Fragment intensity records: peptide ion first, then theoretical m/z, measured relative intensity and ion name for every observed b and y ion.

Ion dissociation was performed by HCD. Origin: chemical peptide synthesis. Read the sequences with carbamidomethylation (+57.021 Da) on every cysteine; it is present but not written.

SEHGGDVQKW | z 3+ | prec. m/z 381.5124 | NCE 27
BEGIN PEAKS
• 205.097 — 13 y1
• 217.082 — 3 b2
• 234.596 — 2 b5++
• 280.663 — 7 y4++
• 292.109 — 19 b6++
• 333.192 — 23 y2
• 341.643 — 1 b7++
• 354.141 — 15 b3
• 411.162 — 3 b4
• 461.251 — 29 y3
• 463.728 — 2 y8++
• 468.184 — 13 b5
• 528.249 — 2 y9++
• 560.319 — 5 y4
• 583.211 — 100 b6
• 682.279 — 11 b7
• 789.389 — 3 y7
• 810.338 — 3 b8
END PEAKS

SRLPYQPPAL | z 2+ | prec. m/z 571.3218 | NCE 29
BEGIN PEAKS
• 132.102 — 2 y1
• 203.139 — 1 y2
• 244.140 — 2 b2
• 300.192 — 9 y3
• 309.174 — 1 b5++
• 357.224 — 2 b3
• 373.203 — 7 b6++
• 397.245 — 84 y4
• 421.730 — 9 b7++
• 454.277 — 1 b4
• 470.256 — 6 b8++
• 505.775 — 3 b9++
• 525.303 — 1 y5
• 617.341 — 7 b5
• 745.399 — 100 b6
• 785.419 — 1 y7
• 842.452 — 1 b7
• 898.503 — 1 y8
• 1010.542 — 5 b9
END PEAKS

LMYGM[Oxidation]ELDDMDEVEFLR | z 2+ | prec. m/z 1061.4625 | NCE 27
BEGIN PEAKS
• 175.119 — 36 y1
• 245.132 — 73 b2
• 288.203 — 24 y2
• 435.271 — 29 y3
• 564.314 — 67 y4
• 907.452 — 74 y7
• 939.400 — 85 y15++
• 1038.492 — 25 y8
• 1268.546 — 100 y10
• 1381.630 — 35 y11
• 1510.673 — 32 y12
END PEAKS

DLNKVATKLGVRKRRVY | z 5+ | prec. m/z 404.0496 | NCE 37
BEGIN PEAKS
• 182.081 — 31 y1
• 229.118 — 15 b2
• 382.912 — 19 y9+++
• 425.610 — 18 y10+++
• 437.251 — 12 y3
• 459.293 — 43 y11+++
• 482.972 — 78 y12+++
• 515.995 — 16 y13+++
• 517.323 — 41 y8++
• 570.343 — 9 b11++
• 573.865 — 100 y9++
• 637.912 — 52 y10++
• 688.436 — 52 y11++
• 723.954 — 44 y12++
• 773.489 — 15 y13++
END PEAKS